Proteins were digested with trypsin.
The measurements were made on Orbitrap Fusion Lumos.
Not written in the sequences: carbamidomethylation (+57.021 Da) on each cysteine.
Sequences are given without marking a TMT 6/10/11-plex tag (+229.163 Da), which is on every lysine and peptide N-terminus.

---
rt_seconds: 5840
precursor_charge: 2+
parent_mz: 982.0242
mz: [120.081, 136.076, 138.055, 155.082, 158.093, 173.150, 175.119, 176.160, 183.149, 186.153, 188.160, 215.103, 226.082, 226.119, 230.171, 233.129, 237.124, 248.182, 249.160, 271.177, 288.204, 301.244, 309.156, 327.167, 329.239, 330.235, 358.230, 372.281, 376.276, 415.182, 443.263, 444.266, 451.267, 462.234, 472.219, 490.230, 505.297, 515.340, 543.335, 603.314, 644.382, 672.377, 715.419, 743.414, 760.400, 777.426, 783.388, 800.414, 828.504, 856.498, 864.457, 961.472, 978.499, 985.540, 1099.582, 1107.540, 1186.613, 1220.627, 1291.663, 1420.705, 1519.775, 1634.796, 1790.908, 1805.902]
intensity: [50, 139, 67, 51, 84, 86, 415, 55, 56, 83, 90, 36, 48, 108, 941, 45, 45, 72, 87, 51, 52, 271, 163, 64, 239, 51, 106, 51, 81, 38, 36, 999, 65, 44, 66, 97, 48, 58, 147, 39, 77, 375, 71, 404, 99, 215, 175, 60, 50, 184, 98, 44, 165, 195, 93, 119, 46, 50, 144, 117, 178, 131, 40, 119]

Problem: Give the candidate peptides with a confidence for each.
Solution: VDVEALENSPGATYIR
Assignment confidence: almost certain
Close rivals: none

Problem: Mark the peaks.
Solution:
  136.08 Imm-Y
  155.08 int. PG
  158.09 y1-NH3
  175.12 y1
  215.10 int. DV
  226.12 int. PGA
  230.17 cleaved tag
  271.18 y2-NH3
  288.20 y2
  301.24 a1
  327.17 int. PGAT
  329.24 b1
  415.18 int. DVEA
  444.27 b2
  451.27 y3
  490.23 int. PGATY
  515.34 a3
  543.34 b3
  603.31 int. PGATYI
  644.38 a4
  672.38 b4
  715.42 a5
  743.41 b5
  777.43 y7
  828.50 a6
  856.50 b6
  864.46 y8
  961.47 y9-NH3
  978.50 y9
  985.54 b7
  1099.58 b8
  1107.54 y10
  1186.61 b9
  1220.63 y11
  1291.66 y12
  1420.71 y13
  1519.78 y14
  1634.80 y15

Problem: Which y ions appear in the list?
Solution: y1, y2, y3, y7, y8, y9, y10, y11, y12, y13, y14 and y15.

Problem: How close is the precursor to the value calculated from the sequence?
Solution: The theoretical m/z is 982.0203, which gives an error of +3.9 ppm.